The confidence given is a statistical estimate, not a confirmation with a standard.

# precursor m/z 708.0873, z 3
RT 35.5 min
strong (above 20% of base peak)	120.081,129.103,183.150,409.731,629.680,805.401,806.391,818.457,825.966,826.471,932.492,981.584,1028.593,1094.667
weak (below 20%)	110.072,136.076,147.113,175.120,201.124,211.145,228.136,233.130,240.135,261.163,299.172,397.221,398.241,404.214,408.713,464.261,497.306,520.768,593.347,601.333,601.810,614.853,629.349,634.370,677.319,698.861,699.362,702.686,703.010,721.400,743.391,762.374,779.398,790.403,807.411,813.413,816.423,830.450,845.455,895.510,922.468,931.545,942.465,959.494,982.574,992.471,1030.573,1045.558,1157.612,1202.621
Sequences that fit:
- GAVAVVVQKEIPLPSGIAFAR [99%]
Modified residues: none; Precursor error: +4.3 ppm; Share of listed intensity explained: 37%; Cleavages seen: 12 of 20; Measured neutral mass: 2121.240 Da; Order taken from the database: G1-V3, V7-E10, G16-I17, A18-A20
Assigned peaks:
y1+ 175.120
y4+ 464.261
y6+ 634.370
y7+ 721.400
y8+ 818.457
y8++ 409.731
y9+ 931.545
y10+ 1028.593
b3+ 228.136
b4+ 299.172
b5+ 398.241
b6+ 497.306
b10+ 981.584
b11+ 1094.667
Imm-F 120.081

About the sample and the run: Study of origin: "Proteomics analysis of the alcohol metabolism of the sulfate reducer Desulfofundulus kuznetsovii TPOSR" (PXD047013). Species sampled: Desulfofundulus sp. TPOSR. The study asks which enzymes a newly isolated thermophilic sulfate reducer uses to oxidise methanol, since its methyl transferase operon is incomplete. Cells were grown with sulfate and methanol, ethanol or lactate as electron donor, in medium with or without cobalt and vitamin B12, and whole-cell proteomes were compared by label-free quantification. Experimental condition: strain: TPOSR (DSM 110707); genome: GCF_011393055.1; material: cells; treatment: lactate (20 mM) as electron donor; time: mid-exponential phase. Digest: trypsin. Fragmentation by HCD; spectra measured on Orbitrap Exploris 480.